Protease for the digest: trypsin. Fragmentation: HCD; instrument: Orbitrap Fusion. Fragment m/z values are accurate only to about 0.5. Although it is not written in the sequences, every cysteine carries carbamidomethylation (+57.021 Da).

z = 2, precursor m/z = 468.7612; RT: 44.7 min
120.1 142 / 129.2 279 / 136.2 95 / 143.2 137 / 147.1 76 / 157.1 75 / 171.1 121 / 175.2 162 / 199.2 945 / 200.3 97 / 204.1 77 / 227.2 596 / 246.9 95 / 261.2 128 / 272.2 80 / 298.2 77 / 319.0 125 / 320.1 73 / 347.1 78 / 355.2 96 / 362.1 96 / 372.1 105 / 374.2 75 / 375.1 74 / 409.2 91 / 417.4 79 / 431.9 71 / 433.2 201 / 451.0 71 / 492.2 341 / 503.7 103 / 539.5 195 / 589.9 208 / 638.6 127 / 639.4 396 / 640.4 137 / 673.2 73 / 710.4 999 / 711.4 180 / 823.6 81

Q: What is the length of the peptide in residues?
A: 8 residues long.

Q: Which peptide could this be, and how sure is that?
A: LLAFTSER
Estimated confidence: confident
Competing matches: none

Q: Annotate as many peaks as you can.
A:
710.4	y6+
199.2	a2+
227.2	b2+
639.4	y5+
492.2	y4+
711.4	y6+ isotope
175.2	y1+
120.1	imm. F
640.4	y5+ isotope
246.9	y4++
823.6	y7+
417.4	a4+
298.2	b3+
374.2	y3-NH3+
157.1	y1-H2O+

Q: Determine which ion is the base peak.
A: At m/z 710.4: y6+, corresponding to the last 6 residues (AFTSER), charge 1+.

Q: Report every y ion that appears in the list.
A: y1, y4, y5, y6 and y7.